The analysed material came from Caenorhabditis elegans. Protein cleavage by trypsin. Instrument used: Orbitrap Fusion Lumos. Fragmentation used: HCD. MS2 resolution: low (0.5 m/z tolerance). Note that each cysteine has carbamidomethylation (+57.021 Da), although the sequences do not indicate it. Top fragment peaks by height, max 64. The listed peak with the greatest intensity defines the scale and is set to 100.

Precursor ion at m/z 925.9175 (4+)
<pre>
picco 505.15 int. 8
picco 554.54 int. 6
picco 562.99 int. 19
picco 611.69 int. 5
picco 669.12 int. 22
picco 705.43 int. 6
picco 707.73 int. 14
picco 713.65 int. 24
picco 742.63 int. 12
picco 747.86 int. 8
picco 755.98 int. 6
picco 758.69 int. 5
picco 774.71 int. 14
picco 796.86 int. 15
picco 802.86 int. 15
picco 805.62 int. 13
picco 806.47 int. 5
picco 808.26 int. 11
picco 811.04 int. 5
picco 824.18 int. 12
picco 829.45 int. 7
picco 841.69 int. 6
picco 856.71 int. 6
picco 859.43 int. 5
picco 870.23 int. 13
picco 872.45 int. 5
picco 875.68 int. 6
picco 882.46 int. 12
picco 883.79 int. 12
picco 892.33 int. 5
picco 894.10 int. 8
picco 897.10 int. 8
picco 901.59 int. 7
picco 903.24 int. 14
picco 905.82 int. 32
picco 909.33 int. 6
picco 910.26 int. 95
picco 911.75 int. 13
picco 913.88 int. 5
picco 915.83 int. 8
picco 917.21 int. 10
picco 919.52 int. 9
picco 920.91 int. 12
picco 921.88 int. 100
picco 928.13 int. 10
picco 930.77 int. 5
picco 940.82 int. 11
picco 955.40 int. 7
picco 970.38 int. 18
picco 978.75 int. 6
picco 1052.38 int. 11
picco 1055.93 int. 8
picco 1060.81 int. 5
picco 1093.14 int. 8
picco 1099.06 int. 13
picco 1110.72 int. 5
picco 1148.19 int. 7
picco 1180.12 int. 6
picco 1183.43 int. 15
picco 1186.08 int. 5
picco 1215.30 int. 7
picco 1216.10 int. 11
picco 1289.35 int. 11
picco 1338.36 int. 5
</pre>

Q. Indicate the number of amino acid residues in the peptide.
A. Number of residues: 32.

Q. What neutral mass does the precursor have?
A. Using (m/z − 1.00728) × 4, the mass is 3699.641 Da.

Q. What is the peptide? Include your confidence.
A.
  QRPREEQAEPDGTDEAEKASNM[Oxidation]YGIGCEEFLK	high, 99%

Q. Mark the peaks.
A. p-H2O 4+ 921.88, b16 2+ 905.82, b19 3+ 713.65, b11 2+ 669.12, b9 2+ 562.99, b17 2+ 970.38, y21 2+ 1183.43, b29 3+ 1099.06, b15 2+ 870.23, b14 2+ 805.62, b20 3+ 742.63, y7 882.46, y9 1052.38, b25 3+ 940.82, y23 2+ 1289.35, b13 2+ 747.86

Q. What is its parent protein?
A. Myosin-4 (unc-54, P02566), residues 364 to 395.